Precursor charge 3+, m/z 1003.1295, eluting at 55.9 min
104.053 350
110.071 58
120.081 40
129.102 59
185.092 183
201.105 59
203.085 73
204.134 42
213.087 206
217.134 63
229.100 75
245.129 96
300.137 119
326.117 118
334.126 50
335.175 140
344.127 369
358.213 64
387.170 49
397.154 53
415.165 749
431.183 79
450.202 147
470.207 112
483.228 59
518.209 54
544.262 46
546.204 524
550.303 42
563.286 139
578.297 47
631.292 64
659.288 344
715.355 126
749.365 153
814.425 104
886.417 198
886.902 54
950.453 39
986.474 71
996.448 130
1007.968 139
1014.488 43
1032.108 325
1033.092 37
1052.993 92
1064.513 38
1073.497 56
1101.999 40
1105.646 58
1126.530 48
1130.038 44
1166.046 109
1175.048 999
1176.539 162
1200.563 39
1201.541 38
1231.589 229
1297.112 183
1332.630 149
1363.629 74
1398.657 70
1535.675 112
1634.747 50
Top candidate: DPMAMLPFIGYHVGDYWQHWLDMGK
Confidence in the match: 0.99
PTMs: none | Calculated mass: 3006.3655 Da | Explained intensity: 82% | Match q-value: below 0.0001 | Protein: Phosphoenolpyruvate carboxykinase [GTP] (pckG, B2URF0) | Position in protein: 466-490 | Neutral mass: 3006.367 Da | Residues whose order the peaks leave open: D1-P2, G10-H12, G14-D15, G24-K25
Ion assignments:
| m/z | ion |
|---|---|
| 204.134 | y2 |
| 335.175 | y3 |
| 450.202 | y4 |
| 563.286 | y5 |
| 749.365 | y6 |
| 886.417 | y7 |
| 1014.488 | y8 |
| 1200.563 | y9 |
| 1363.629 | y10 |
| 1535.675 | y12 |
| 1634.747 | y13 |
| 996.448 | y16^2+ |
| 1052.993 | y17^2+ |
| 1126.530 | y18^2+ |
| 1175.048 | y19^2+ |
| 1231.589 | y20^2+ |
| 1297.112 | y21^2+ |
| 1332.630 | y22^2+ |
| 213.087 | b2 |
| 344.127 | b3 |
| 415.165 | b4 |
| 546.204 | b5 |
| 659.288 | b6 |
| 129.102 | y1-H2O |
| 1166.046 | y19-H2O^2+ |
| 326.117 | b3-H2O |
| 397.154 | b4-H2O |
| 185.092 | a2 |
| 387.170 | a4 |
| 518.209 | a5 |
| 631.292 | a6 |
| 201.105 | PM-CO internal |
| 203.085 | MA internal |
| 217.134 | PF-CO internal |
| 229.100 | PM internal |
| 245.129 | PF internal |
| 300.137 | PMA internal |
| 334.126 | MAM internal |
| 358.213 | LPF internal |
| 544.262 | PMAML internal |
| 578.297 | PFIGY internal |
| 715.355 | PFIGYH internal |
| 104.053 | Imm-M |
| 110.071 | Imm-H |
| 120.081 | Imm-F |

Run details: The material is from Akkermansia muciniphila ATCC BAA-835. Sample conditions: strain: MucT (ATCC BAA-835); material: cells; medium: basal medium; treatment: vehicle control; time: 21 h. The proteins had been digested by trypsin. The instrument was Orbitrap Exploris 480, and the fragmentation method was HCD.